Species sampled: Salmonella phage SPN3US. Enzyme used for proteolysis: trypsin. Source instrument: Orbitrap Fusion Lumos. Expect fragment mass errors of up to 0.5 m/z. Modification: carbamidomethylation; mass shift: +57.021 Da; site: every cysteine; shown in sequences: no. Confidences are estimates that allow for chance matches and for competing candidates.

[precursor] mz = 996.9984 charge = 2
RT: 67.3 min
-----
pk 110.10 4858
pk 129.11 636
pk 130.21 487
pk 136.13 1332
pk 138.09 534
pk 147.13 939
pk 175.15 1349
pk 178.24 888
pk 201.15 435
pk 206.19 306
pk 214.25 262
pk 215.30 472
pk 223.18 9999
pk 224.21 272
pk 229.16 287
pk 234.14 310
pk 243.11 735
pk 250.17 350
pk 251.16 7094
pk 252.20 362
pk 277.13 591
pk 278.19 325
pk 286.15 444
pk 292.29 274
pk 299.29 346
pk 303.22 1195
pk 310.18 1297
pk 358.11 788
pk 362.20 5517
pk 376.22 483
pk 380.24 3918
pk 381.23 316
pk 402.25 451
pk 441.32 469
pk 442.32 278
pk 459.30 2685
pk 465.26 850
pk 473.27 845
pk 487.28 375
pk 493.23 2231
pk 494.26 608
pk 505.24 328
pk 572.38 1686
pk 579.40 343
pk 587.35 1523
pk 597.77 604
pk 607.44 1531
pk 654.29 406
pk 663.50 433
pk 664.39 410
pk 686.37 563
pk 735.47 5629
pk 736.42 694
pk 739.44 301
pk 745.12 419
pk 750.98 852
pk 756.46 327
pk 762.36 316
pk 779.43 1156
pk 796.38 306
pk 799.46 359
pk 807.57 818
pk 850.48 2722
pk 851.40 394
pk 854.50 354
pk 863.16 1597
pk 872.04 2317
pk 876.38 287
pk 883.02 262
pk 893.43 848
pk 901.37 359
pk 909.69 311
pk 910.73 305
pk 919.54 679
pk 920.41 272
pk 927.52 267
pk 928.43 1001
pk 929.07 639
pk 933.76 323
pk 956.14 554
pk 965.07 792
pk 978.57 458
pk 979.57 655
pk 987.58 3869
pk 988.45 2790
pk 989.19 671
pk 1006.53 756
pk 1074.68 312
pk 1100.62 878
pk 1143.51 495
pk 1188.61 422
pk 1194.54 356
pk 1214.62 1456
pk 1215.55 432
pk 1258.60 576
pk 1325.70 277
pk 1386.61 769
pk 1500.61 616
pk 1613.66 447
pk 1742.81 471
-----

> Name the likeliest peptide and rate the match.
1) HIEINGDNLHDYLGVQR (confidence 0.99)

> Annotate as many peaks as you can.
[(223.18, "a2"), (251.16, "b2"), (735.47, "y6"), (362.20, "b3-H2O"), (380.24, "b3"), (987.58, "y8"), (988.45, "y8 M+1"), (850.48, "y7"), (459.30, "y4"), (872.04, "y15^2+"), (493.23, "b4"), (572.38, "y5"), (863.16, "y15-H2O^2+"), (607.44, "b5"), (1214.62, "y10"), (175.15, "y1"), (136.13, "imm. Y"), (303.22, "y2"), (779.43, "b7"), (928.43, "y16^2+"), (1100.62, "y9"), (750.98, "y13^2+"), (465.26, "a4"), (893.43, "b8"), (807.57, "y14^2+"), (1386.61, "y12"), (1006.53, "b9"), (736.42, "y6 M+1"), (1258.60, "b11"), (1143.51, "b10"), (1742.81, "y15"), (441.32, "y4-H2O"), (978.57, "a9"), (402.25, "y3"), (286.15, "y2-NH3"), (1215.55, "y10 M+1"), (664.39, "b6"), (851.40, "y7 M+1"), (579.40, "a5"), (381.23, "b3 M+1"), (762.36, "b7-NH3"), (876.38, "b8-NH3")]